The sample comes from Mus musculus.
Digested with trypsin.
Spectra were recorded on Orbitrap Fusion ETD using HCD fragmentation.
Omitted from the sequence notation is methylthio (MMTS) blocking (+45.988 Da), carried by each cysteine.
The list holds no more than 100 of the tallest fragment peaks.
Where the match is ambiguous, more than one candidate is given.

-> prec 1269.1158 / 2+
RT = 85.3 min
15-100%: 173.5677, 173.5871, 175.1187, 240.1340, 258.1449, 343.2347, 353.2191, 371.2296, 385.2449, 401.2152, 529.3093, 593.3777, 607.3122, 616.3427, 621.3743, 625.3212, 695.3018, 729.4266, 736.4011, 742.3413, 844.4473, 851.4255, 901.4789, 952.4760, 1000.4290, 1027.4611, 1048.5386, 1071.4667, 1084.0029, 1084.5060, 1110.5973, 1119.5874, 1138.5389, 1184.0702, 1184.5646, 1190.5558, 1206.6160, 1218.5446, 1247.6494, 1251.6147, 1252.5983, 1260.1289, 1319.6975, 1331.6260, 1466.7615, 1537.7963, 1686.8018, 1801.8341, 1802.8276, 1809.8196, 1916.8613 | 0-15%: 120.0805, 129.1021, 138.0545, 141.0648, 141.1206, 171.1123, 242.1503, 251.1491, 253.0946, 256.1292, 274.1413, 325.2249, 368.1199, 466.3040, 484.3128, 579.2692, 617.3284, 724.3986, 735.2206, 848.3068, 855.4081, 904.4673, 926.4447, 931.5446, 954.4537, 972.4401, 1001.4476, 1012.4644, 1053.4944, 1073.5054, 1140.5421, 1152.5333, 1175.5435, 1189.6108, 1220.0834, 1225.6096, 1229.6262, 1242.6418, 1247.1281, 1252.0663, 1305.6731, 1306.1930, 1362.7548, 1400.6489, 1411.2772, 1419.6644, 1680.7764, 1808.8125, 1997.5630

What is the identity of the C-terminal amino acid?
It is arginine (R).

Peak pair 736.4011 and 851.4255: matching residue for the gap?
The two peaks differ by 115.0244; this matches aspartate (D), residue mass 115.0269.

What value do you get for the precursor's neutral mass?
2536.217 Da, i.e. (m/z − 1.00728) × 2.

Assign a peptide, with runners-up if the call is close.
{"VASILHDDCAFLSAFGDLSKPER": "very high"}

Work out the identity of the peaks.
immonium F 120.0805, b2 171.1123, y1 175.1187, b3-H2O 240.1340, LH internal 251.1491, HD internal 253.0946, b3 258.1449, a4 343.2347, b4-H2O 353.2191, HDD internal 368.1199, b4 371.2296, ASIL internal 385.2449, y3 401.2152, b5-H2O 466.3040, b5 484.3128, y4 529.3093, a6 593.3777, y5 616.3427, b6 621.3743, y6 729.4266, b7 736.4011, y7 844.4473, b8 851.4255, y8 901.4789, b9 1000.4290, y18²⁺ 1027.4611, y9 1048.5386, b10 1071.4667, y19²⁺ 1084.0029, y19²⁺ M+1 1084.5060, y10 1119.5874, y20²⁺ 1140.5421, y21-NH3²⁺ 1175.5435, y21²⁺ 1184.0702, y21²⁺ M+1 1184.5646, y11 1206.6160, b11 1218.5446, parent-H2O²⁺ 1260.1289, y12 1319.6975, b12 1331.6260, b13-H2O 1400.6489, y13 1466.7615, y14 1537.7963, y15 1686.8018, y16 1801.8341, y16 M+1 1802.8276, b17 1808.8125, b17 M+1 1809.8196, y17 1916.8613

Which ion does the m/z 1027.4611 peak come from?
The peak at m/z 1027.4611 is y18²⁺: the last 18 residues (HDDCAFLSAFGDLSKPER), charge 2+.

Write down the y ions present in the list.
y1, y3, y4, y5, y6, y7, y8, y9, y10, y11, y12, y13, y14, y15, y16, y17, y18, y19, y20 and y21.

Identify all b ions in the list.
b2, b3, b4, b5, b6, b7, b8, b9, b10, b11, b12 and b17.

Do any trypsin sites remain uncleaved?
It has none.